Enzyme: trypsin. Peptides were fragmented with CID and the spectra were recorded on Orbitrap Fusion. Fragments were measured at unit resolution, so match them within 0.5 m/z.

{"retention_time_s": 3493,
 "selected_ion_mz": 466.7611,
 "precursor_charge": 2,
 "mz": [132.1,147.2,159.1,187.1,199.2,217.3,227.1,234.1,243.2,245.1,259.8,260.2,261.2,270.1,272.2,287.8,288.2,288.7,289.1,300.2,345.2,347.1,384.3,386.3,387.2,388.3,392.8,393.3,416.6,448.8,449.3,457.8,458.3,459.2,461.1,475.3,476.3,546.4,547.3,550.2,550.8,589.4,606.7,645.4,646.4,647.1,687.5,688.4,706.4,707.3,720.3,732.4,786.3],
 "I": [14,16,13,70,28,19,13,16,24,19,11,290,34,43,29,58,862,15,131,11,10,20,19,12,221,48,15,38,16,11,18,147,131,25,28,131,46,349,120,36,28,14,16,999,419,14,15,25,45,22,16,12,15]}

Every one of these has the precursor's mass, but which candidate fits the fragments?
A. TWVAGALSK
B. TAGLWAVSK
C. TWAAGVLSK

A fits best. Matches (b and y ions) = 11 for A, 4 for B and 8 for C.

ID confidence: 99%
Identified fragments:
260.2: a2
270.1: b2-H2O
288.2: b2
387.2: b3
388.3: b3 isotope
457.8: prec-H2O^2+
475.3: y5
476.3: y5 isotope
546.4: y6
547.3: y6 isotope
645.4: y7
646.4: y7 isotope